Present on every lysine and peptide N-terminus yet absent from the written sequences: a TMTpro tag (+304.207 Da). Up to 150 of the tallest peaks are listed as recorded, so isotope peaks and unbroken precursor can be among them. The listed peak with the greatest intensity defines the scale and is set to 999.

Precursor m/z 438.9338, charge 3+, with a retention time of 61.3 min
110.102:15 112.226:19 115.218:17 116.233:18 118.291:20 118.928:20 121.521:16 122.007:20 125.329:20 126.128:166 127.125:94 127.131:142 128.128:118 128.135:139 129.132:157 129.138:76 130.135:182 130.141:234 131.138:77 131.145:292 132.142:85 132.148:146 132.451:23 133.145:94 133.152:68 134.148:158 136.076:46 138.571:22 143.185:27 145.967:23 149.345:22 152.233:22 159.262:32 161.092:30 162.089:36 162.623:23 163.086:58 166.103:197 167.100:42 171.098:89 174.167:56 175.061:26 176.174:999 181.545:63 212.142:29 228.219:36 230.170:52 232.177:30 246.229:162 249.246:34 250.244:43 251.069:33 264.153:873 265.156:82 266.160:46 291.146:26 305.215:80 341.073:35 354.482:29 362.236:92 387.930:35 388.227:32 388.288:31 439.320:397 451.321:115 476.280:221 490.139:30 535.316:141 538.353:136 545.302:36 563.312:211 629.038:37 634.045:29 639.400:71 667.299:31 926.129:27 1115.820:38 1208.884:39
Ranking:
1. GNSLTSK	98%
PTMs: only the fixed ones
Theoretical neutral mass: 1313.7800 Da
Intensity explained: 44%
Backbone bonds with an ion: 6 of 6
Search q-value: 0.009
Protein: Ras GTPase-activating protein 3 (Rasa3, Q60790)
Residues: 372-378
Organism: Mus musculus
Explained peaks: tag reporter 131.145, tag reporter 130.141, b2 476.280, b3 563.312, tag reporter 130.135, tag reporter 126.128, tag reporter 134.148, tag reporter 129.132, tag reporter 132.148, tag reporter 127.131, a3 535.316, tag reporter 128.135, y2 538.353, tag reporter 128.128, y1 451.321, tag reporter 127.125, tag reporter 133.145, b1 362.236, tag reporter 132.142, whole tag 305.215, tag reporter 131.138, tag reporter 129.138, y3 639.400, tag reporter 133.152, b3-H2O 545.302

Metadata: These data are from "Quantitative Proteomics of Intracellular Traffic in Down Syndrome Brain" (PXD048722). The sample comes from Mus musculus. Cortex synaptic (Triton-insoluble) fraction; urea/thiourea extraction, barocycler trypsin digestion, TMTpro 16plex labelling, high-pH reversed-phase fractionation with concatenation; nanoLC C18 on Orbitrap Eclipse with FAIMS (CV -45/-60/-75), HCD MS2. Recorded for this sample: strain: Ts65Dn x B6C3F1 offspring; material: cerebral cortex synaptic fraction; extract: Triton-insoluble synaptic fraction. Proteins were proteolysed with trypsin.